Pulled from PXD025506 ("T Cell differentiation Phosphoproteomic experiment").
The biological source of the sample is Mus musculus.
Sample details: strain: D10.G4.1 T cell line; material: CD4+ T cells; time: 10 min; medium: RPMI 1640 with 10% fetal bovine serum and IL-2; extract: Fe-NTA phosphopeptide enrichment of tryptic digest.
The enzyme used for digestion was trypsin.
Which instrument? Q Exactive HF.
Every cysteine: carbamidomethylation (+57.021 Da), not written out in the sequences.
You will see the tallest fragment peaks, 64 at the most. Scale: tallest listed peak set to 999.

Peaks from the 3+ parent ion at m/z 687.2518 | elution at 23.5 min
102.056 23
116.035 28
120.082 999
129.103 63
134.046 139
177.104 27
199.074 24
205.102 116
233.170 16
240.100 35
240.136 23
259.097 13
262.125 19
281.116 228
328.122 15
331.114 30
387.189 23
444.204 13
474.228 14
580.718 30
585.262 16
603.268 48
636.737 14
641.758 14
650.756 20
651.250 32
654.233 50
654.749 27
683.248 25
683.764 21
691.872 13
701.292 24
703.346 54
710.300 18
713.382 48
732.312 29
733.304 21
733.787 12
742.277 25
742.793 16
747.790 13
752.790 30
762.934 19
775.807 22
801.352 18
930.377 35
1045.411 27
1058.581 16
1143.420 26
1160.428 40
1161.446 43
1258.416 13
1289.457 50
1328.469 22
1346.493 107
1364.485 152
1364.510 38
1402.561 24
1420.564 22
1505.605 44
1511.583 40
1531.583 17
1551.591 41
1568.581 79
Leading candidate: KEESEES[Phospho]EDDM[Oxidation]GFGLFD
Confidence: 0.99
Competing matches: n/a
Formula: C82H119N18O40PS; Error: +2.3 ppm; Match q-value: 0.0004
Fragment annotation:
102.056 23 imm. E
116.035 28 y1-H2O
120.082 999 imm. F
129.103 63 ?
134.046 139 y1
177.104 27 ?
199.074 24 ?
205.102 116 ?
233.170 16 ?
240.100 35 ?
240.136 23 b2-H2O
259.097 13 internal-EE
262.125 19 ?
281.116 228 y2
328.122 15 ?
331.114 30 ?
387.189 23 b3
444.204 13 ?
474.228 14 b4
580.718 30 b10-H3PO4(2+)
585.262 16 b5-H2O
603.268 48 b5
636.737 14 ?
641.758 14 ?
650.756 20 ?
651.250 32 ?
654.233 50 b11-H3PO4(2+)
654.749 27 ?
683.248 25 ?
683.764 21 ?
691.872 13 ?
701.292 24 ?
703.346 54 ?
710.300 18 ?
713.382 48 ?
732.312 29 b6
733.304 21 ?
733.787 12 ?
742.277 25 ?
742.793 16 ?
747.790 13 ?
752.790 30 ?
762.934 19 ?
775.807 22 ?
801.352 18 ?
930.377 35 b8-H3PO4
1045.411 27 b9-H3PO4
1058.581 16 ?
1143.420 26 ?
1160.428 40 b10-H3PO4
1161.446 43 y10
1258.416 13 b10
1289.457 50 ?
1328.469 22 y11
1346.493 107 ?
1364.485 152 b12-H3PO4
1364.510 38 ?
1402.561 24 ?
1420.564 22 ?
1505.605 44 ?
1511.583 40 b13-H3PO4
1531.583 17 ?
1551.591 41 ?
1568.581 79 b14-H3PO4